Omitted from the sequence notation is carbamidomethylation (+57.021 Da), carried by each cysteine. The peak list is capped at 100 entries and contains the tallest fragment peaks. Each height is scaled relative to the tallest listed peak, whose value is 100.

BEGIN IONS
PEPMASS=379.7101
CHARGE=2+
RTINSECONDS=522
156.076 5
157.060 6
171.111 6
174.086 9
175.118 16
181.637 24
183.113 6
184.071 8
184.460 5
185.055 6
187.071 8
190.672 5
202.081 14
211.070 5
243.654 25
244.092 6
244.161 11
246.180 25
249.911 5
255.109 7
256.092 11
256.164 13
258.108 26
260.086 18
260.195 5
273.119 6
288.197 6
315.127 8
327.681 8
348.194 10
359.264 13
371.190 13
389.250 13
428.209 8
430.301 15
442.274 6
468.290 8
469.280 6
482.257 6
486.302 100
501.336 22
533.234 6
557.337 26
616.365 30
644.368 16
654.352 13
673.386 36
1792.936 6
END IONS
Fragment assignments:
ion	m/z
y1 +R	175.118
y3 +TL	389.250
y4 +P	486.302
y4(2+)	243.654
y5 +A	557.337
y6 +S	644.368
b2 +NS	202.081
b3 +A	273.119
y4-H2O	468.290
y4-NH3	469.280
b2-H2O	184.071
b2-NH3	185.055
b3-H2O	255.109
b3-NH3	256.092
a2	174.086
Possible identities:
#1 NSAPTLR (0.99)
PTMs: none; Intensity explained: 41%; Cleavages seen: 5 of 6; Taxon: Saccharomyces cerevisiae; Cleavage: one end was not made by the enzyme; Stretches of unproven order: T5-L6

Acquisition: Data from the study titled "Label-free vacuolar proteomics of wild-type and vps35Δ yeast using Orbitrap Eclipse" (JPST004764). Organism(s): Saccharomyces cerevisiae. Proteins were subjected to digestion with trypsin. Instrument used: Orbitrap Eclipse. Fragmentation used: HCD.